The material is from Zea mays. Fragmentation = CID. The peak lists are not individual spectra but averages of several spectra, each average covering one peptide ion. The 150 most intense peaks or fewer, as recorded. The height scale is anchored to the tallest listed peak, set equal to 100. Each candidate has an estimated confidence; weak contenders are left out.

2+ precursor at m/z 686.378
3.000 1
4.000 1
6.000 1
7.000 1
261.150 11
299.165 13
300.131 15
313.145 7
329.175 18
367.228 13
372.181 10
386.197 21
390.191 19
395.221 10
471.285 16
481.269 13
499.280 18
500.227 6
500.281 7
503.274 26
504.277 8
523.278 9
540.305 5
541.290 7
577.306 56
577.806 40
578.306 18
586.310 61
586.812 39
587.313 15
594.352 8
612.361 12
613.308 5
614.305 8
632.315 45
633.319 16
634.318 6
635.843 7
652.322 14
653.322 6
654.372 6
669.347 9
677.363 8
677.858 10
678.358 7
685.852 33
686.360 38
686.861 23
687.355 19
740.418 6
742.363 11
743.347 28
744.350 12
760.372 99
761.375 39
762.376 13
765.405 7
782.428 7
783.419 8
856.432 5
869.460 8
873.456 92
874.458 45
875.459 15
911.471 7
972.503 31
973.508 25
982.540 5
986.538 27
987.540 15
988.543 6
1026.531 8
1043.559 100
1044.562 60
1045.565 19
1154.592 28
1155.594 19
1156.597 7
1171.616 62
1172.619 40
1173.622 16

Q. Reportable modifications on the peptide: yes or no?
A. No.

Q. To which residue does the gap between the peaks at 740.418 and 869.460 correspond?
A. The residue mass of glutamate (E) is 129.043, which matches the gap of 129.042.

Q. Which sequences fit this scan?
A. TVQGLIQELENK
Probability: 0.99
Also possible: none found

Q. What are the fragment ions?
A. 261.150 y2, 299.165 QGL internal, 329.175 b3, 372.181 y3-H2O, 386.197 b4, 390.191 y3, 471.285 a5, 481.269 b5-H2O, 499.280 b5, 500.227 QELE internal, 500.281 b5+i, 503.274 y4, 504.277 y4+i, 577.306 y10-H2O²⁺, 577.806 y10-H2O²⁺+i, 578.306 y10-H2O²⁺+2i, 586.310 y10²⁺, 586.812 y10²⁺+i, 587.313 y10²⁺+2i, 594.352 b6-H2O, 612.361 b6, 614.305 y5-H2O, 632.315 y5, 633.319 y5+i, 634.318 y5+2i, 635.843 y11²⁺, 677.363 parent-H2O²⁺, 677.858 parent-NH3²⁺, 678.358 parent-NH3²⁺+i, 686.360 parent²⁺, 686.861 parent²⁺+i, 687.355 parent²⁺+2i, 740.418 b7, 742.363 y6-H2O, 743.347 y6-NH3, 744.350 y6-NH3+i, 760.372 y6, 761.375 y6+i, 762.376 y6+2i, 856.432 y7-NH3, 869.460 b8, 873.456 y7, 874.458 y7+i, 875.459 y7+2i, 982.540 b9, 986.538 y8, 987.540 y8+i, 988.543 y8+2i, 1026.531 y9-NH3, 1043.559 y9, 1044.562 y9+i, 1045.565 y9+2i, 1154.592 y10-NH3, 1155.594 y10-NH3+i, 1156.597 y10-NH3+2i, 1171.616 y10, 1172.619 y10+i, 1173.622 y10+2i

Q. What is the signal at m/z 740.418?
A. m/z 740.418 is identified as b7, representing the first 7 residues (TVQGLIQ), charge 1+.